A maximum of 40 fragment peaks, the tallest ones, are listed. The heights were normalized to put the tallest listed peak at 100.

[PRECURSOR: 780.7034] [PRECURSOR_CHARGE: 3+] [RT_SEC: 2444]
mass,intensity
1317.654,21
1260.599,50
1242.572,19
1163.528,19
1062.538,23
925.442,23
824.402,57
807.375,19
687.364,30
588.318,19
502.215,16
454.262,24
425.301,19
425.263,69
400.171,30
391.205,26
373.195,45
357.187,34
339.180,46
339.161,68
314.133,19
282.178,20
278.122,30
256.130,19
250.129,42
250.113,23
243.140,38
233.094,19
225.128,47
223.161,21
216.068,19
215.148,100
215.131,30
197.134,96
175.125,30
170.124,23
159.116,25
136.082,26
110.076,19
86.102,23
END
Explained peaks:
y1 +R: 175.125
y3 +HI: 425.263
y5 +FD: 687.364
y6 +H: 824.402
y7 +T: 925.442
y8 +H: 1062.538
y9 +T: 1163.528
y10 +P: 1260.599
b2 +EI: 243.140
b3 +N: 357.187
y6-NH3: 807.375
y10-H2O: 1242.572
b2-H2O: 225.128
b3-H2O: 339.161
b4-H2O: 502.215
a2: 215.131
internal-INY: 391.205
internal-HFD: 400.171
Putative peptide: EINYLSVC[Carbamidomethyl]TPTHTHFDHIR (near certain)
Mods: carbamidomethylation on C8
Calculated mass: 2339.1117 Da
Precursor mass error: -10.0 ppm
Matched intensity: 47%
Cleavages seen: 10 of 18
Order taken from the database: E1-I2, Y4-T9, F15-D16, H17-I18

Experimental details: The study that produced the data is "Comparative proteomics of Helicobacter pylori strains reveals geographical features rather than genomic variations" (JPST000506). The sample: organism: Helicobacter pylori. Enzymatic digestion was performed using trypsin.